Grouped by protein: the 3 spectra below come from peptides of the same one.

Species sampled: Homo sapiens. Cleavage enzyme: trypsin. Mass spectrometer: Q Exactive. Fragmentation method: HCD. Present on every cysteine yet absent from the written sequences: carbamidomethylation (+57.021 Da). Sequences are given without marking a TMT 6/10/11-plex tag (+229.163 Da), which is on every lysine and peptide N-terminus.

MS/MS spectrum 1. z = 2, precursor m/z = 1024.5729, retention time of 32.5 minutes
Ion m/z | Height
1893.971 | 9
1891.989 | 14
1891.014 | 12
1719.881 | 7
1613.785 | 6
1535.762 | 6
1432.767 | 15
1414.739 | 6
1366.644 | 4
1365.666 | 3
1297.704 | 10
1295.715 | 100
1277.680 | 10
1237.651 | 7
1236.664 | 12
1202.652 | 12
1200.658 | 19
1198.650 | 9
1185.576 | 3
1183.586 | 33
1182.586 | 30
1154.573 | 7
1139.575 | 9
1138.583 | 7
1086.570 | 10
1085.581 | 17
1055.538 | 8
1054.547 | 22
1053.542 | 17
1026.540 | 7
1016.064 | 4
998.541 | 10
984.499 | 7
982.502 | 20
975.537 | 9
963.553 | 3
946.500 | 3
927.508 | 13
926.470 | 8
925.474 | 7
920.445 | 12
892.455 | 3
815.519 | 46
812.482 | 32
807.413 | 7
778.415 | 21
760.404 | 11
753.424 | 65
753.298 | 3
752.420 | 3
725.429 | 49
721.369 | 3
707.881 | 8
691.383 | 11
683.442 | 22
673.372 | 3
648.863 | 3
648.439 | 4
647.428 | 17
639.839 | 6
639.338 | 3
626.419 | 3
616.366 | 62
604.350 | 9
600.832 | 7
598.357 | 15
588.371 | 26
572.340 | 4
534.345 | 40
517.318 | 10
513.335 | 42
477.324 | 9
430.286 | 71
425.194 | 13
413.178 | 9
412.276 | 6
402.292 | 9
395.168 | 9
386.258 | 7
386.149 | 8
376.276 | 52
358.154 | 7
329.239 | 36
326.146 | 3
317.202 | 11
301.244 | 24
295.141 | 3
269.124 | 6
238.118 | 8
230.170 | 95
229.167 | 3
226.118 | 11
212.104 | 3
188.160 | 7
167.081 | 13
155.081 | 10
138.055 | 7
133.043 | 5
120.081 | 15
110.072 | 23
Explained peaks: 376.28 [y1], 513.34 [y2], 626.42 [y3], 683.44 [y4], 812.48 [y5], 927.51 [y6], 998.54 [y7], 1085.58 [y8], 1198.65 [y9], 1295.72 [y10], 1432.77 [y11], 329.24 [b1], 430.29 [b2], 616.37 [b3], 753.42 [b4], 963.55 [b6], 1236.66 [b9], 707.88 [y11-H2O++], 412.28 [b2-H2O], 598.36 [b3-H2O], 301.24 [a1], 402.29 [a2], 588.37 [a3], 725.43 [a4], 1016.06 [precursor-NH3++], 425.19 [TWH internal], 110.07 [immonium H], 230.17 [cleaved tag]
Shortlist:
  VTWHPLSADEGLHK (secure)

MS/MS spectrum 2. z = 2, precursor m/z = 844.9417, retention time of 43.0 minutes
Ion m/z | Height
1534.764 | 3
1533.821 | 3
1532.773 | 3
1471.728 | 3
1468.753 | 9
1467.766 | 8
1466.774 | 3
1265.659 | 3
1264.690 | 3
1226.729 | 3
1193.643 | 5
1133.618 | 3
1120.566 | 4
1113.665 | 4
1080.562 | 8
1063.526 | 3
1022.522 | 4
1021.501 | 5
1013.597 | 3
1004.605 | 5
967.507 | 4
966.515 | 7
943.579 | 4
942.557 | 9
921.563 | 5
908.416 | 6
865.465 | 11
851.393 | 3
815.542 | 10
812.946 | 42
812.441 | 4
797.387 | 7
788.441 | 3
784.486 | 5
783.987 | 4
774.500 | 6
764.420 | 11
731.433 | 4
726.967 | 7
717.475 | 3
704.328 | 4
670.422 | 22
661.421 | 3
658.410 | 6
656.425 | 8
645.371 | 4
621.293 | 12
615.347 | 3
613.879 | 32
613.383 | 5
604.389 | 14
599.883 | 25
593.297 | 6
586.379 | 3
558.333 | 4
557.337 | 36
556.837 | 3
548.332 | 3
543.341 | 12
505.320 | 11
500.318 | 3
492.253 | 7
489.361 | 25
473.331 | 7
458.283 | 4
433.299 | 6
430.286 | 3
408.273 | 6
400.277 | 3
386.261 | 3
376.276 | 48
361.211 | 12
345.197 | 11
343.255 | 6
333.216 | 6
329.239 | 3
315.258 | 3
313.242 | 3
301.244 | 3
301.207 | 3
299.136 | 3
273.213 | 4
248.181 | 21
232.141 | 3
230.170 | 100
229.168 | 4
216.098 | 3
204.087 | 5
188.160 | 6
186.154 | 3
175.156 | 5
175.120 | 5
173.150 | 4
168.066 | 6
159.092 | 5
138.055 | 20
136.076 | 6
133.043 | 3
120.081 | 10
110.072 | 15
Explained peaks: 376.28 [y1], 505.32 [y2], 604.39 [y3], 717.48 [y4], 774.50 [y5], 921.56 [y6], 361.21 [b1], 492.25 [b2], 621.29 [b3], 586.38 [y3-H2O], 1004.61 [y7-CH4SO], 1264.69 [y9-CH4SO], 333.22 [a1], 593.30 [a3], 812.95 [precursor-CH4SO++], 120.08 [immonium F], 230.17 [cleaved tag]
Shortlist:
  MMEM[Oxidation]FGLVEK (secure)

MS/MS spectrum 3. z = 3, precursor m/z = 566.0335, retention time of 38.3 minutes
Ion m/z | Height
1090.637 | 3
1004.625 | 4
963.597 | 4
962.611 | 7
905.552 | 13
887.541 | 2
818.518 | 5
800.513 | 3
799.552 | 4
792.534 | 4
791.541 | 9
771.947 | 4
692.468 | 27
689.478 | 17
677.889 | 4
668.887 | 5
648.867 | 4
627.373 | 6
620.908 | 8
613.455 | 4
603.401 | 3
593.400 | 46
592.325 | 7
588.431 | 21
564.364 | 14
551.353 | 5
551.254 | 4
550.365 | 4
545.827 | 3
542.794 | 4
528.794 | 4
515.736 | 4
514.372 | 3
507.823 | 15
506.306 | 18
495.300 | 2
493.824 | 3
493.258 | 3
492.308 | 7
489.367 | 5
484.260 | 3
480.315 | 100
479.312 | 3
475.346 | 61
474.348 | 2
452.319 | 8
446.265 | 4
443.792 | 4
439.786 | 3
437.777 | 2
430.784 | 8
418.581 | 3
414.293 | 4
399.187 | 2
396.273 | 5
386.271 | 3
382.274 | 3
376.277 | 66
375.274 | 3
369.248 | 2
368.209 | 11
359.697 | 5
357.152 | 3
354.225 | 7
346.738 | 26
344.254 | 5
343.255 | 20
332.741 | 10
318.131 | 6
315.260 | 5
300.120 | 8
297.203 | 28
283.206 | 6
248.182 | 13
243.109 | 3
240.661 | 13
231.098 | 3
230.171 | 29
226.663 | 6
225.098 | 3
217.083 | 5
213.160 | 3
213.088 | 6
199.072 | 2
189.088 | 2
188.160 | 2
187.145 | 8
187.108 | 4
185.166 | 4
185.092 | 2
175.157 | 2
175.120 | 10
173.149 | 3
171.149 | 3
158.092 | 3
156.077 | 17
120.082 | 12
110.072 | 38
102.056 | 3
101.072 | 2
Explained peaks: 376.28 [y1], 475.35 [y2], 588.43 [y3], 689.48 [y4], 818.52 [y5], 905.55 [y6], 1004.63 [y7], 343.26 [b1], 480.32 [b2], 240.66 [b2++], 593.40 [b3], 297.20 [b3++], 692.47 [b4], 346.74 [b4++], 791.54 [b5], 396.27 [b5++], 439.79 [b6++], 800.51 [y5-H2O], 887.54 [y6-H2O], 430.78 [b6-H2O++], 495.30 [b7-H2O++], 545.83 [b8-H2O++], 315.26 [a1], 452.32 [a2], 185.17 [IV-CO internal], 187.11 [VS internal], 189.09 [SE-CO internal], 199.07 [SE-H2O internal], 213.09 [ET-H2O internal], 213.16 [IV internal], 217.08 [SE internal], 231.10 [ET internal], 300.12 [SET-H2O internal], 318.13 [SET internal], 102.06 [immonium E], 110.07 [immonium H], 230.17 [cleaved tag]
Shortlist:
  LHIVVSETLVK (secure)

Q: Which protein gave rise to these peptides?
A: Collagen alpha-1(XIV) chain (COL14A1, Q05707).